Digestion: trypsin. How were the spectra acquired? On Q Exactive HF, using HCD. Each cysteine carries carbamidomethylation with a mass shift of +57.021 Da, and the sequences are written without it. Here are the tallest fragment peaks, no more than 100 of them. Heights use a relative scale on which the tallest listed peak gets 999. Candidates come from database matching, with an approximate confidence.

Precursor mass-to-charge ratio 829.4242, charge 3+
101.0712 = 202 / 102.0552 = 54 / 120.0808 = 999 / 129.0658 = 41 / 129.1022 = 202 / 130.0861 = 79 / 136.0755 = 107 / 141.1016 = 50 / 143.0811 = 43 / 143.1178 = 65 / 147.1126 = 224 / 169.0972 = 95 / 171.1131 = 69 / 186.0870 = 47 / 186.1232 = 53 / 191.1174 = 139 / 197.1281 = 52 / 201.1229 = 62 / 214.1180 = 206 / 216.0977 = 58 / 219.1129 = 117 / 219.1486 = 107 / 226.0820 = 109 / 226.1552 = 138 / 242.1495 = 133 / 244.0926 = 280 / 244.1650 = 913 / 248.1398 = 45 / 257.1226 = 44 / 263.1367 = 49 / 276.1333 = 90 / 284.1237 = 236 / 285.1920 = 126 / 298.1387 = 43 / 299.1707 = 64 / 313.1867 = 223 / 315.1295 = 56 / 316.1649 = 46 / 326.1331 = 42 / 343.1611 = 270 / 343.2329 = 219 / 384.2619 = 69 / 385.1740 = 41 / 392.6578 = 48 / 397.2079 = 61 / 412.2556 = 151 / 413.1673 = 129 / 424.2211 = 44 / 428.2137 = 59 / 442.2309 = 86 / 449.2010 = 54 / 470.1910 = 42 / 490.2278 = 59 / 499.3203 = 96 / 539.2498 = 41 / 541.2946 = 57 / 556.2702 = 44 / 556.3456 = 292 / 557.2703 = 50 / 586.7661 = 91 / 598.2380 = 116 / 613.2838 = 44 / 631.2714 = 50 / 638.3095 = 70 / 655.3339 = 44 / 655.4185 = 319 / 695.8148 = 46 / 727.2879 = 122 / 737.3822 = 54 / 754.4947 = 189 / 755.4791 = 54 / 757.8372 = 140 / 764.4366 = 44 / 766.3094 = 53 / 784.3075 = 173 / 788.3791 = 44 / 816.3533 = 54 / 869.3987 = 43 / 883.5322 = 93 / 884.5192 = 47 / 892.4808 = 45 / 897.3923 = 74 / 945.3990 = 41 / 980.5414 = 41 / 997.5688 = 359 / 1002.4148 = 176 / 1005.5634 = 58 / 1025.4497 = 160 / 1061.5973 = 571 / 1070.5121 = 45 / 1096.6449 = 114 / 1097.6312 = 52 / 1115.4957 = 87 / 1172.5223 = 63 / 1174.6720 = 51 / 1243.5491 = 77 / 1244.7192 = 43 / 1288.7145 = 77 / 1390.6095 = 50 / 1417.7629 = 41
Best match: FAPADEGQEGLQFVNEVVGGVVPK
Estimated confidence: 0.99
Modified residues: none
Molecular formula: C112H172N28O36
Calculated monoisotopic mass: 2485.2489 Da
Backbone bonds with an ion: 17 of 23
Neutral mass: 2485.251 Da
Order not shown by the fragments: F1-A2, A4-E6, G7-Q8, E16-V17, G20-V21
Peaks accounted for: imm(Q) 101.0712, imm(E) 102.0552, imm(F) 120.0808, y1-H2O 129.1022, y1-NH3 130.0861, internal AP-CO 141.1016, internal GL-CO 143.1178, y1 147.1126, internal AP 169.0972, internal GL 171.1131, internal GQ 186.0870, internal VN-CO 186.1232, a2 191.1174, internal VP 197.1281, internal VN 214.1180, internal NE-CO 216.0977, b2 219.1129, internal NE-H2O 226.0820, y2-H2O 226.1552, internal LQ 242.1495, internal NE 244.0926, y2 244.1650, internal QF-CO 248.1398, internal QF 276.1333, internal PAD 284.1237, internal GLQ 299.1707, internal VVGG 313.1867, internal EGQ 315.1295, b3 316.1649, internal VNE 343.1611, y3 343.2329, internal PADE 413.1673, internal QEGL 428.2137, internal VNEV 442.2309, internal PADEG 470.1910, internal FVNE 490.2278, y5 499.3203, y6 556.3456, b6 631.2714, y7 655.4185, b8 816.3533, y9 883.5322, b9 945.3990, y10-NH3 980.5414, y10 997.5688, b10 1002.4148, y11 1096.6449, b11 1115.4957, b12 1243.5491, b13 1390.6095